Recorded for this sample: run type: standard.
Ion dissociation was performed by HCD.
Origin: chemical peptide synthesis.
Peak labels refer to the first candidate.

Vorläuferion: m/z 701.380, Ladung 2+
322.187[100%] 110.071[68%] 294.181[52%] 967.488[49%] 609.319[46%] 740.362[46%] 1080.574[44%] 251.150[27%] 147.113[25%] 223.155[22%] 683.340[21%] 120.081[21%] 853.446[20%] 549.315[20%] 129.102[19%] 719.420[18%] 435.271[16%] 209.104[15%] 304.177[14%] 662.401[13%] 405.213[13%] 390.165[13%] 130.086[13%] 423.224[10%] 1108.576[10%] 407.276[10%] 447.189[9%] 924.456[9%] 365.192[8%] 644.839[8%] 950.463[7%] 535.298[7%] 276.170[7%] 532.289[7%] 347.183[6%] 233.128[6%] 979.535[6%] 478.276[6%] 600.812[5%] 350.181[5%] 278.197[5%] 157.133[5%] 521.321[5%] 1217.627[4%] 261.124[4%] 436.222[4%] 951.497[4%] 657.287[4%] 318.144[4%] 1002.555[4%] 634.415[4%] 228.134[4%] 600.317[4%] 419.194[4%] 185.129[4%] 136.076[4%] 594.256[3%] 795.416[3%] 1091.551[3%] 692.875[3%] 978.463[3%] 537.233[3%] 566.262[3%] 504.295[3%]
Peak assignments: 147.113 is y1 +K; 294.181 is y2 +F; 423.224 is y3 +E; 683.340 is y5 +PY; 740.362 is y6 +G; 853.446 is y7 +L; 967.488 is y8 +N; 1080.574 is y9 +L; 1217.627 is y10 +H; 609.319 is y10++; 644.839 is y11++ +A; 185.129 is b2 +LA; 322.187 is b3 +H; 435.271 is b4 +L; 549.315 is b5 +N; 662.401 is b6 +L; 719.420 is b7 +G; 979.535 is b9 +PY; 1108.576 is b10 +E; 129.102 is y1-H2O; 130.086 is y1-NH3; 276.170 is y2-H2O; 405.213 is y3-H2O; 950.463 is y8-NH3; 600.317 is y10-H2O++; 600.812 is y10-NH3++; 304.177 is b3-H2O; 532.289 is b5-NH3; 1091.551 is b10-NH3; 157.133 is a2; 407.276 is a4; 521.321 is a5; 209.104 is internal AH; 223.155 is internal HL-CO; 228.134 is internal LN; 233.128 is internal PY-CO; 251.150 is internal HL; 261.124 is internal PY; 318.144 is internal GPY; 365.192 is internal HLN; 390.165 is internal PYE; 447.189 is internal GPYE; 478.276 is internal HLNL; 537.233 is internal PYEF; 110.071 is imm(H); 120.081 is imm(F); 136.076 is imm(Y)
Likeliest peptide: LAHLNLGPYEFK - secure
PTMs: none
Bonds covered: 10 of 11
Observed mass: 1400.745 Da
Stretches of unproven order: P8-Y9